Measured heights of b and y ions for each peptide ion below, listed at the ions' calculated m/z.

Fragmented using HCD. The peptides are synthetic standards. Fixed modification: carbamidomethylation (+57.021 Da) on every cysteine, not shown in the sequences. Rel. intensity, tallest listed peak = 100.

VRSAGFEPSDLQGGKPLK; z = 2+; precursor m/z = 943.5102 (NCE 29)
147.113 13 y1+
357.250 93 y3+
580.291 8 b11++
599.388 15 y6+
747.378 78 b7+
765.389 12 b15++
813.915 36 b16++
840.530 32 y8+
870.457 46 b17++
1046.490 71 b10+
1139.642 28 y11+
1159.574 17 b11+
1287.633 37 b12+
1344.654 16 b13+
1401.676 27 b14+
1529.771 100 b15+

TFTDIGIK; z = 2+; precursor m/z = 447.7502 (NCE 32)
147.113 17 y1+
249.123 18 b2+
260.197 9 y2+
317.218 26 y3+
397.226 1 y7++
430.302 52 y4+
545.329 16 y5+
646.377 100 y6+
793.445 16 y7+

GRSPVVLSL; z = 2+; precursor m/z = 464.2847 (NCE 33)
132.102 27 y1+
214.130 3 b2+
219.134 60 y2+
249.145 2 b5++
298.679 3 b6++
301.162 4 b3+
332.218 2 y3+
355.221 1 b7++
398.737 1 b8++
497.283 39 b5+
596.352 100 b6+
709.436 53 b7+
796.468 14 b8+

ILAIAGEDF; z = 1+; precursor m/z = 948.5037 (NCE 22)
166.086 1 y1+
227.175 6 b2+
281.113 7 y2+
298.213 51 b3+
410.156 3 y3+
411.297 44 b4+
467.177 6 y4+
482.334 74 b5+
538.214 100 y5+
539.355 25 b6+
651.298 60 y6+
668.398 94 b7+
722.336 50 y7+
783.425 93 b8+
835.420 4 y8+

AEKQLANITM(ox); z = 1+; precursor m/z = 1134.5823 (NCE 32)
166.053 11 y1+
201.087 6 b2+
267.101 51 y2+
329.182 21 b3+
457.241 83 b4+
494.228 7 y4+
565.265 6 y5+
570.325 77 b5+
641.362 100 b6+
678.349 10 y6+
755.405 58 b7+
806.408 8 y7+
868.489 86 b8+
934.503 19 y8+
969.536 24 b9+

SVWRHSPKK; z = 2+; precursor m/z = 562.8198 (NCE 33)
147.113 63 y1+
187.108 7 b2+
275.208 15 y2+
372.261 41 y3+
377.193 12 b6++
425.720 13 b7++
459.293 10 y4+
469.770 22 y7++
489.767 72 b8++
529.288 33 b4+
666.347 34 b5+
753.379 100 b6+
938.532 34 y7+
978.527 51 b8+

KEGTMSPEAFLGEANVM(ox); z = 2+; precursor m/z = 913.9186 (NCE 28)
166.053 96 y1+
258.145 6 b2+
265.122 100 y2+
315.166 6 b3+
379.165 32 y3+
416.214 7 b4+
450.202 26 y4+
539.747 9 b10++
547.254 16 b5+
596.289 8 b11++
624.800 9 b12++
634.286 48 b6+
636.266 29 y6+
689.321 22 b13++
724.840 18 b14++
749.350 18 y7+
781.861 17 b15++
831.396 71 b16++
860.382 16 b8+
896.418 18 y8+
931.419 36 b9+
1078.487 47 b10+
1191.571 55 b11+
1193.551 10 y11+
1248.593 10 b12+
1377.635 18 b13+
1448.673 12 b14+
1562.716 8 b15+

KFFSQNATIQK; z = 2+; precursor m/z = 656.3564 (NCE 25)
147.113 36 y1+
275.171 43 y2+
276.171 37 b2+
388.255 14 y3+
423.239 17 b3+
462.732 5 b8++
489.303 13 y4+
510.271 10 b4+
518.775 3 y9++
519.274 3 b9++
560.340 8 y5+
583.304 6 b10++
592.309 14 y10++
638.330 6 b5+
674.383 18 y6+
752.373 5 b6+
802.442 11 y7+
823.410 9 b7+
889.474 49 y8+
924.457 24 b8+
1036.542 97 y9+
1037.542 100 b9+
1165.600 27 b10+
1183.611 78 y10+

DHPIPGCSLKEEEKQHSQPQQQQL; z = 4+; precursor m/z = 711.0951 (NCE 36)
132.102 6 y1+
253.093 100 b2+
260.160 5 y2+
309.156 2 b6++
350.146 6 b3+
388.219 1 y3+
463.230 10 b4+
560.283 1 b5+
617.304 1 b6+
644.336 2 y5+
700.997 6 b18+++
733.348 2 b19+++
741.389 2 y6+
746.840 1 b13++
776.034 3 b20+++
810.888 4 b14++
868.914 1 y14++
1093.538 2 y9+

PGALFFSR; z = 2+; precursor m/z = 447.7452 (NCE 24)
155.081 28 b2+
175.119 9 y1+
226.119 55 b3+
339.203 23 b4+
409.219 29 y3+
486.271 10 b5+
556.288 66 y4+
669.372 39 y5+
740.409 38 y6+
797.430 100 y7+

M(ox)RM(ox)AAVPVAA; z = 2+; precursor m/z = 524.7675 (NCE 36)
161.092 22 y2+
260.160 2 y3+
297.130 14 b5++
304.144 1 b2+
346.665 7 b6++
357.213 16 y4+
395.191 14 b7++
444.725 1 b8++
451.179 1 b3+
456.282 1 y5+
522.216 6 b4+
593.253 24 b5+
692.322 100 b6+
789.375 1 b7+
888.443 6 b8+
959.480 1 b9+

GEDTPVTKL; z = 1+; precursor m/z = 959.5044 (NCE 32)
187.071 11 b2+
260.197 29 y2+
302.098 16 b3+
361.245 55 y3+
403.146 50 b4+
460.313 6 y4+
500.199 22 b5+
557.366 100 y5+
599.267 32 b6+
658.413 38 y6+
700.315 27 b7+
773.440 8 y7+
828.410 9 b8+

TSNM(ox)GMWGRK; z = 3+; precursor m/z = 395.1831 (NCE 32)
147.113 54 y1+
189.087 16 b2+
273.661 7 y4++
303.130 4 b3+
303.214 3 y2+
339.181 8 y5++
360.235 60 y3+
367.692 10 y6++
441.210 17 y7++
498.231 11 y8++
507.187 3 b5+
541.747 13 y9++
546.315 100 y4+
677.355 22 y5+
734.377 71 y6+
881.412 9 y7+

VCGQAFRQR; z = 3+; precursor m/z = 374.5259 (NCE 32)
175.119 21 y1+
260.106 2 b2+
303.178 6 y2+
339.196 5 y5++
403.225 2 y6++
431.736 45 y7++
511.751 100 y8++
606.347 1 y4+
677.384 2 y5+